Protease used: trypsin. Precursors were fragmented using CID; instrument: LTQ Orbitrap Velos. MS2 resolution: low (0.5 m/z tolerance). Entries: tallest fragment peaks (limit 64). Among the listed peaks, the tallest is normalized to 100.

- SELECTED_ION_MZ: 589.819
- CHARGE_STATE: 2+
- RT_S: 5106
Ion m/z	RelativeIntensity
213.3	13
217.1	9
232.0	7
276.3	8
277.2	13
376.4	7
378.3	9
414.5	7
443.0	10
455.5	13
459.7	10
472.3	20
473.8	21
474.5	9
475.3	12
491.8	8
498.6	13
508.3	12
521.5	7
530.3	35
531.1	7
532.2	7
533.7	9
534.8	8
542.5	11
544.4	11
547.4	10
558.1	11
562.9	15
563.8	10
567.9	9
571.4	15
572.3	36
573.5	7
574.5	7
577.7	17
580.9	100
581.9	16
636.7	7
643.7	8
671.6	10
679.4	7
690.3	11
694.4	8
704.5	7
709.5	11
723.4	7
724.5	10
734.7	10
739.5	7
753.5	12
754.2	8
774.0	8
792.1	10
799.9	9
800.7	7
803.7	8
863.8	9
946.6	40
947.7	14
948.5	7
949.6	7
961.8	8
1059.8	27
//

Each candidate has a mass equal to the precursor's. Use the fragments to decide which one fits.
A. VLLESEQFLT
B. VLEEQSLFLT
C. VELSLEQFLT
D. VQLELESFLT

Choice A (VLLESEQFLT). Match counts for b and y ions: 9 for A, 4 for B, 6 for C and 4 for D.

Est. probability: 99%
Peak annotations: 508.3 is y4, 724.5 is y6, 213.3 is b2, 455.5 is b4, 542.5 is b5, 671.6 is b6, 946.6 is b8, 1059.8 is b9, 580.9 is p-H2O++, 947.7 is b8 isotope